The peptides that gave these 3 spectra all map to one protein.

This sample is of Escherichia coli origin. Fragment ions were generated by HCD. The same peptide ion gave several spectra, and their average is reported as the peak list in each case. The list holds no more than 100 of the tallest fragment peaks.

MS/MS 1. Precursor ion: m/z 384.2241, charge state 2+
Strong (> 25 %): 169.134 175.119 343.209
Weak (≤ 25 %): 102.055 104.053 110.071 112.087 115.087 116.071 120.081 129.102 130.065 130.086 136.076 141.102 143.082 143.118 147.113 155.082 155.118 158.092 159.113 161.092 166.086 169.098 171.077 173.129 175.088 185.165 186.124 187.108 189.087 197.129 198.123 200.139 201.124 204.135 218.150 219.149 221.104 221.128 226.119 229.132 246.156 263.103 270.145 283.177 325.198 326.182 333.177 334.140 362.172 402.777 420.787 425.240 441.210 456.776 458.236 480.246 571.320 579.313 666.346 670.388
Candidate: PVLDPAR 0.99
Assigned peaks: 343.21 [y3+] | 169.13 [a2+] | 175.12 [y1+] | 571.32 [y5+] | 670.39 [y6+] | 326.18 [y3-NH3+] | 197.13 [b2+] | 458.24 [y4+] | 169.10 [PA internal] | 158.09 [y1-NH3+] | 325.20 [y3-H2O+] | 112.09 [R-NH3 immonium] | 441.21 [y4-NH3+] | 229.13 [y2-NH3+] | 141.10 [PA-CO internal] | 246.16 [y2+] | 425.24 [b4+]

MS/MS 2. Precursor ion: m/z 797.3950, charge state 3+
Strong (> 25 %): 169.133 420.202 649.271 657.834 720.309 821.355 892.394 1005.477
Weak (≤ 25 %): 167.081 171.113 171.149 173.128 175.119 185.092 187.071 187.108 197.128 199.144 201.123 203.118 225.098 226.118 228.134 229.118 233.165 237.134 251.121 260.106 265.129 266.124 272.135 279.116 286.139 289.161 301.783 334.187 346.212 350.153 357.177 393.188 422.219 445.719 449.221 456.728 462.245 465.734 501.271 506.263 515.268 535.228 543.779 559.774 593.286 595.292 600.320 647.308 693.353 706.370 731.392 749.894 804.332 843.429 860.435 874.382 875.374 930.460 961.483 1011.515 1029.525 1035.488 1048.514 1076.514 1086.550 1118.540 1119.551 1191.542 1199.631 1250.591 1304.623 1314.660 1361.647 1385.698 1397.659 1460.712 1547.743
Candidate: PVHQMLHSVGLDALATANDMNR 0.99
Assigned peaks: 892.39 [y8+] | 821.36 [y7+] | 720.31 [y6+] | 1005.48 [y9+] | 657.83 [b12++] | 649.27 [y5+] | 169.13 [a2+] | 420.20 [y3+] | 693.35 [b13++] | 1076.51 [y10+] | 1191.54 [y11+] | 175.12 [y1+] | 1361.65 [y13+] | 706.37 [b6+] | 543.78 [b10++] | 197.13 [b2+] | 334.19 [b3+] | 465.73 [b8++] | 593.29 [b5+] | 843.43 [b7+] | 171.11 [GL internal] | 874.38 [y8-H2O+] | 462.25 [b4+] | 456.73 [b8-H2O++] | 422.22 [b7++] | 875.37 [y8-NH3+] | 266.12 [HQ internal] | 535.23 [y4+] | 1385.70 [b13+] | 286.14 [GLD internal] | 1086.55 [b10+] | 930.46 [b8+] | 506.26 [b9-H2O++] | 201.12 [LD-CO internal] | 749.89 [b14++] | 357.18 [GLDA internal] | 1314.66 [b12+] | 1029.53 [b9+] | 1547.74 [y15+] | 804.33 [y7-NH3+] | 1304.62 [y12+] | 289.16 [y2+] | 225.10 [HS internal] | 237.13 [VH internal] | 272.14 [y2-NH3+] | 1011.52 [b9-H2O+] | 187.11 [SV internal] | 515.27 [b9++] | 229.12 [LD internal] | 1460.71 [y14+] | 600.32 [b11++] | 187.07 [DA internal] | 1199.63 [b11+] | 260.11 [QM internal]

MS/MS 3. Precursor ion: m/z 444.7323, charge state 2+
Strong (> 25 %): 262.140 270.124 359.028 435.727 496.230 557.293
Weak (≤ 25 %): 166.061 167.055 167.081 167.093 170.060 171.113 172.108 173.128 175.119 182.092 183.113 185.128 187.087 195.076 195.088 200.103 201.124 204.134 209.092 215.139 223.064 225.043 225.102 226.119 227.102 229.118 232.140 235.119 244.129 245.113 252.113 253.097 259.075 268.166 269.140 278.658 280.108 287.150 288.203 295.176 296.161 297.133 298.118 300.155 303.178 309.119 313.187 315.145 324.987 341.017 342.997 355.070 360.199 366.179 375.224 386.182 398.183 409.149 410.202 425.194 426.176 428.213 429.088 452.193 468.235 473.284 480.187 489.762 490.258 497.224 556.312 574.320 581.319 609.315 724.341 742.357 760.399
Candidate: QWQAIDK 0.99
Assigned peaks: 262.14 [y2+] | 435.73 [p-H2O++] | 557.29 [y5-NH3+] | 496.23 [b4-H2O+] | 426.18 [b3-NH3+] | 298.12 [b2-NH3+] | 375.22 [y3+] | 574.32 [y5+] | 425.19 [b3-H2O+] | 724.34 [b6-H2O+] | 297.13 [b2-H2O+] | 556.31 [y5-H2O+] | 287.15 [a2+] | 609.32 [b5-H2O+] | 244.13 [y2-H2O+] | 315.15 [b2+] | 760.40 [y6+] | 245.11 [y2-NH3+] | 278.66 [y5-H2O++] | 313.19 [QAI internal] | 200.10 [QA internal] | 742.36 [b6+] | 428.21 [QAID internal] | 229.12 [ID internal] | 201.12 [ID-CO internal] | 185.13 [AI internal] | 300.16 [AID internal] | 386.18 [WQA internal] | 172.11 [QA-CO internal]

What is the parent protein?
Sulfite reductase [NADPH] hemoprotein beta-component (cysI, P17846).

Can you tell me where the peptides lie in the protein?
QWQAIDK (95-101), PVHQMLHSVGLDALATANDMNR (132-153), PVLDPAR (560-566).

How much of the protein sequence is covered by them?
They account for 36 of the protein's 570 residues (6%).